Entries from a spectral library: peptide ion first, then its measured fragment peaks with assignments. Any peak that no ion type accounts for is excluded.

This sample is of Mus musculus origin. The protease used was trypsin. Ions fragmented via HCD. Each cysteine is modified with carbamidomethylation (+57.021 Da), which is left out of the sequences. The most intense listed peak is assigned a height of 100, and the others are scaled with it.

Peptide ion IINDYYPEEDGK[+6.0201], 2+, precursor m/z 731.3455
    135.122  12 = y1-H2O
    136.076  48 = immonium Y
    136.106  3 = y1-NH3
    153.133  4 = y1
    199.108  4 = int(PE-CO)
    199.181  100 = a2
    202.082  3 = int(ND-CO)
    210.155  16 = y2
    227.102  13 = int(PE)
    227.176  22 = b2
    228.135  3 = int(IN)
    230.077  18 = int(ND)
    325.182  19 = y3
    343.161  12 = int(IND)
    356.145  11 = int(PEE)
    393.141  31 = int(NDY)
    436.214  5 = y4-H2O
    454.224  12 = y4
    471.171  25 = int(PEED)
    506.224  2 = int(INDY)
    519.209  3 = int(YPEE)
    583.262  4 = y5
    662.307  11 = y6-H2O
    680.319  87 = y6
    843.382  23 = y7
    990.453  3 = b8-H2O
    1006.437  3 = y8
    1121.467  5 = y9
Match confidence: near certain

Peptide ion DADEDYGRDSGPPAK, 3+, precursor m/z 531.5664
    102.055  2 = immonium E
    129.102  22 = y1-H2O
    130.086  19 = y1-NH3
    136.076  11 = immonium Y
    147.113  23 = y1
    155.081  2 = int(GP)
    159.076  100 = a2
    169.061  3 = b2-H2O
    187.071  40 = b2
    206.632  2 = y4^2
    217.082  9 = int(DE-CO)
    218.150  2 = y2
    245.077  10 = int(DE)
    302.098  6 = b3
    315.202  11 = y3
    360.104  4 = int(DED)
    394.245  2 = y4-H2O
    412.255  12 = y4
    442.732  7 = y9^2
    524.265  23 = y10^2
    556.309  7 = y6
    581.777  13 = y11^2
    637.291  7 = y12-H2O^2
    646.300  7 = y12^2
    703.811  22 = y13^2
Match confidence: near certain